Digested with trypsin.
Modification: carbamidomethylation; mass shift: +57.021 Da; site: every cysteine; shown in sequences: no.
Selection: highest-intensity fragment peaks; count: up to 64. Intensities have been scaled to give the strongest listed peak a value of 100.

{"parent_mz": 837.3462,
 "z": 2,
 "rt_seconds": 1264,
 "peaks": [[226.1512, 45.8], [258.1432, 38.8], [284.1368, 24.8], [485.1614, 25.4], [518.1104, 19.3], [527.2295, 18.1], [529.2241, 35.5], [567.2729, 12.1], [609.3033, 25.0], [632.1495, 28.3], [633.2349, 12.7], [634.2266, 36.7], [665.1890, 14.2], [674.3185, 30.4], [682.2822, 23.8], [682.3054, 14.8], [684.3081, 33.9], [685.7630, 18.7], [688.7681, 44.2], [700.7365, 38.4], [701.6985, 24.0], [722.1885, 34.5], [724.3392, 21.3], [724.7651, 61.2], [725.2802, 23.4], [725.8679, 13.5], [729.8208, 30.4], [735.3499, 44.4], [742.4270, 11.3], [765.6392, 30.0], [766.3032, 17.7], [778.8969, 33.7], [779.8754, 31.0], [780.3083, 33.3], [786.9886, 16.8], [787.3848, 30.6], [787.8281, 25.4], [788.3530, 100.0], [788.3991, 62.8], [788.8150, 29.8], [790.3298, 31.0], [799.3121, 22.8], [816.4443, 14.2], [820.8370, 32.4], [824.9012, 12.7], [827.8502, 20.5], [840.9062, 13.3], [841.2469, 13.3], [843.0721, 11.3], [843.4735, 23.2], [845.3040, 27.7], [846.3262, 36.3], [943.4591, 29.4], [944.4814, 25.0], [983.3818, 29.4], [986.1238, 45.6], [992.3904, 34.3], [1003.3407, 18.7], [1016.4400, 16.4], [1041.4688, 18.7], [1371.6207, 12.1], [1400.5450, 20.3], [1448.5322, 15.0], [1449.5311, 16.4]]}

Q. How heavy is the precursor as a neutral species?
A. With 1.00728 as the proton mass, (m/z − 1.00728) × 2 = 1672.678 Da.

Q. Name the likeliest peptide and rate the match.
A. PKPEDDFPDNY(ph)EK
Reliability: 0.99

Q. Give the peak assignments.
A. [(788.35, "prec-H3PO4²⁺"), (724.77, "y11²⁺"), (226.15, "b2"), (258.14, "y2-H2O"), (992.39, "y7"), (780.31, "y12-NH3²⁺"), (788.82, "y12²⁺"), (845.30, "y6"), (1041.47, "b9"), (1449.53, "y11 iso1"), (1448.53, "y11"), (682.31, "b6"), (633.23, "y4"), (567.27, "b5")]

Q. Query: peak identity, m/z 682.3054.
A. m/z 682.3054 corresponds to b6, i.e. the first 6 residues (PKPEDD), charge 1+.

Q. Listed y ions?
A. y4, y6, y7, y11 and y12.

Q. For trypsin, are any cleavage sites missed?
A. None present.

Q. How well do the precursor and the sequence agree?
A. The m/z calculates to 837.3402, so the error is +7.2 ppm.